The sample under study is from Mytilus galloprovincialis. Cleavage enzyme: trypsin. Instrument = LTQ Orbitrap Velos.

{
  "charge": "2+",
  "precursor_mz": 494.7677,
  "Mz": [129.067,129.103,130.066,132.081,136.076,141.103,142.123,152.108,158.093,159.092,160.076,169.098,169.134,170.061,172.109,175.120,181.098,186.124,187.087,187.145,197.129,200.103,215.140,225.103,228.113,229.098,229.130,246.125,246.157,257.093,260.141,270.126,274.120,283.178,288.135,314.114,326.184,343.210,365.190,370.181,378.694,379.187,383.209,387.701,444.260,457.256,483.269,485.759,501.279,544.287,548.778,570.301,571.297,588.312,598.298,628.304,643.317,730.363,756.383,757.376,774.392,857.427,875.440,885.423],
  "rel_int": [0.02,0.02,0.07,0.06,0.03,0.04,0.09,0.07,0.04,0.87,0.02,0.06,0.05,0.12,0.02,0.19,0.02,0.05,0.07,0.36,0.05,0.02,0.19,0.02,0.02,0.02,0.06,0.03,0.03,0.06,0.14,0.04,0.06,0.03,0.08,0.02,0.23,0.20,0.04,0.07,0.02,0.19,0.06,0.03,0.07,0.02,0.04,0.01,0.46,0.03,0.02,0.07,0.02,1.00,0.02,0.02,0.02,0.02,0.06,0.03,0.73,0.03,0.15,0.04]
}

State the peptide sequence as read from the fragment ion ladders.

The precursor has m/z 494.7677 and charge 2+, which gives a neutral mass of 987.521 Da.

Take water plus a proton (19.018) as the start and read the y series from the C-terminus:
y1 175.120: +156.102 = R
y2 246.157: +71.037 = A
y3 343.210: +97.053 = P
y4 444.260: +101.050 = T
y5 501.279: +57.019 = G
y6 588.312: +87.033 = S
y7 774.392: +186.080 = W
y8 875.440: +101.048 = T
Subtracting the last y ion from MH+: 113.09 = L/I

The match is the peptide LTWSGTPAR. Its calculated mass is 987.514 Da. The ladders do not distinguish L from I.

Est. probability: 99%
Peak labels: 175.120 (y1), 246.157 (y2), 343.210 (y3), 444.260 (y4), 501.279 (y5), 588.312 (y6), 774.392 (y7), 387.701 (y7^2), 875.440 (y8), 215.140 (b2), 158.093 (y1-NH3), 229.130 (y2-NH3), 326.184 (y3-NH3), 483.269 (y5-H2O), 570.301 (y6-H2O), 756.383 (y7-H2O), 378.694 (y7-H2O^2), 379.187 (y7-NH3^2), 857.427 (y8-H2O), 197.129 (b2-H2O), 383.209 (b3-H2O), 187.145 (a2), 485.759 (precursor-H2O^2), 141.103 (internal PA-CO), 169.098 (internal PA), 246.125 (internal WS-CO), 260.141 (internal TW-CO), 270.126 (internal TW-H2O), 274.120 (internal WS), 288.135 (internal TW), 159.092 (imm W)